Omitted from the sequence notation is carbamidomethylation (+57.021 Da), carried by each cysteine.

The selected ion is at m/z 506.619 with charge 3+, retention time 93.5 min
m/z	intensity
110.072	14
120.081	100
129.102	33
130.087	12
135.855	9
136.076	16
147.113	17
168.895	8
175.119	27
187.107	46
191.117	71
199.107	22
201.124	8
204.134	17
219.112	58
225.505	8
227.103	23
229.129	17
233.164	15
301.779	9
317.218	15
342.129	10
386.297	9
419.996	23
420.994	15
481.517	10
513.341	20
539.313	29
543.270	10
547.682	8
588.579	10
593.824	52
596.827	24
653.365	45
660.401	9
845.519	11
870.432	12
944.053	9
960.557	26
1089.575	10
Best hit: AFIPEN[Deamidated]GKFPVIGK [0.98]
PTMs: deamidation on N6 | Molecular formula: C73H112N16O19 | Matched intensity: 64% | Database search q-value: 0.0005 | Protein match: Methylase with RNA interaction domain (BATR1942_08940, A0ABM5LXW3) | Residues: 84-97
Peak assignments:
147.11,y1 +K
204.13,y2 +G
317.22,y3 +I
513.34,y5 +PV
660.40,y6 +F
845.52,y8 +GK
960.56,y9 +N[Deamidated]
1089.58,y10 +E
593.82,y11++ +P
219.11,b2 +AF
129.10,y1-H2O
130.09,y1-NH3
187.11,y2-NH3
543.27,b10-NH3++
191.12,a2
199.11,int(PE-CO)
227.10,int(PE)
342.13,int(PEN[Deamidated])
120.08,imm F

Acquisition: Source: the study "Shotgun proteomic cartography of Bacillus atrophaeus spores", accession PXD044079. The sample analysed here came from Bacillus atrophaeus ATCC 9372. Conditions of this sample: strain: ATCC 9372; material: spores; extract: SDS-PAGE single band, trypsin digest. The enzyme used for digestion was trypsin. The mass spectrometer was Q Exactive HF.